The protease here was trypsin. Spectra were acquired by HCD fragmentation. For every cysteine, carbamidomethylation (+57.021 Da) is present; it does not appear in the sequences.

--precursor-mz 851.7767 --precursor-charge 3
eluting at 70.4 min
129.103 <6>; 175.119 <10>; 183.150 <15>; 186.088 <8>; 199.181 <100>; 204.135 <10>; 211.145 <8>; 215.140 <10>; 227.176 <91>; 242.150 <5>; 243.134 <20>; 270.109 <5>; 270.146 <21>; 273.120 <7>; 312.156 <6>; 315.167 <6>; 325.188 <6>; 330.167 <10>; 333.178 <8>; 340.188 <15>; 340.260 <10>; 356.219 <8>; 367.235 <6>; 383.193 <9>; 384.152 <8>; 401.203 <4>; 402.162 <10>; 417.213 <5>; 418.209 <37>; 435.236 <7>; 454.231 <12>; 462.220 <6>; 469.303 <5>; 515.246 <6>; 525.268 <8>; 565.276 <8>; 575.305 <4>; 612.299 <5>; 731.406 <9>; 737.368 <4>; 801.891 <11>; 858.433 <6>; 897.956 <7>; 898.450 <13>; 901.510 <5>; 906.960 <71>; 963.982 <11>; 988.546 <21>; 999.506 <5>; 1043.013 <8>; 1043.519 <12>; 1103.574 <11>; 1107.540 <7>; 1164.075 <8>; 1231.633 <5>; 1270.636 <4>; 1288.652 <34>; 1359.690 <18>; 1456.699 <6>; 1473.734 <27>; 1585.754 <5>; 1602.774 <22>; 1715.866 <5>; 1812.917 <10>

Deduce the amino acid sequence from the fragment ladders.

The uncharged mass of the precursor at m/z 851.7767 (3+) is 2552.308 Da.

The y-ion series, read from the C-terminus, with a start of 19.018 (water plus a proton):
y2 204.135: +185.117 = a gap that could be G + K
y3 333.178: +129.043 = E
y4 462.220: +129.042 = E
y5 575.305: +113.085 = L/I
y6 731.406: +156.101 = R
y8 901.510: +170.104 = a gap that could be A + V, or G + L/I
y9 988.546: +87.036 = S
y10 1103.574: +115.028 = D
y11 1231.633: +128.059 = Q
y12 1288.652: +57.019 = G
y13 1359.690: +71.038 = A
y14 1473.734: +114.044 = N
y15 1602.774: +129.040 = E
y16 1715.866: +113.092 = L/I
y17 1812.917: +97.051 = P
End of the y ladder to MH+: 740.40 = a stretch of undetermined residues

b ladder (N-terminus first), start = proton (1.007):
b2 227.176: +226.169 = tentatively L/I + L/I
b3 340.260: +113.084 = L/I
b4 469.303: +129.043 = E

Given the precursor mass, the b ion at 469.303 and the y ion at 1812.917 break bonds that are 272.10 apart: a stretch of undetermined residues

What the steps support is {226.169}LE{272.10}PLENAGQDS{170.104}RLEE{185.117}; they leave the rest open. L = Leu or Ile.

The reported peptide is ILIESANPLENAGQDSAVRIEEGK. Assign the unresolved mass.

- IL: calculated 226.168, observed 226.169
- SAN: calculated 272.112, observed 272.10
- AV: calculated 170.106, observed 170.104
- GK: calculated 185.116, observed 185.117
Peptide mass: 2552.308 Da (calculated).

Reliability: 99%
Fragment assignments: y2 (204.14), y3 (333.18), y4 (462.22), y5 (575.31), y6 (731.41), y8 (901.51), y9 (988.55), y10 (1103.57), y11 (1231.63), y12 (1288.65), y13 (1359.69), y14 (1473.73), y14++ (737.37), y15 (1602.77), y15++ (801.89), y16 (1715.87), y16++ (858.43), y17 (1812.92), y17++ (906.96), y18++ (963.98), y19++ (999.51), y20++ (1043.01), y21++ (1107.54), y22++ (1164.08), b2 (227.18), b3 (340.26), b4 (469.30), y1-H2O (129.10), y3-H2O (315.17), y12-H2O (1270.64), y14-NH3 (1456.70), y15-NH3 (1585.75), y17-H2O++ (897.96), y17-NH3++ (898.45), a2 (199.18), int(PL-CO) (183.15), int(AN) (186.09), int(PL) (211.15), int(IE-CO) (215.14), int(IE) (243.13), int(SAN) (273.12), int(IES-H2O) (312.16), int(NPL) (325.19), int(IES) (330.17), int(PLE) (340.19), int(LIE) (356.22), int(IESA) (401.20), int(ESAN) (402.16), int(NPLE) (454.23), int(PLENA) (525.27), y20++ isotope (1043.52)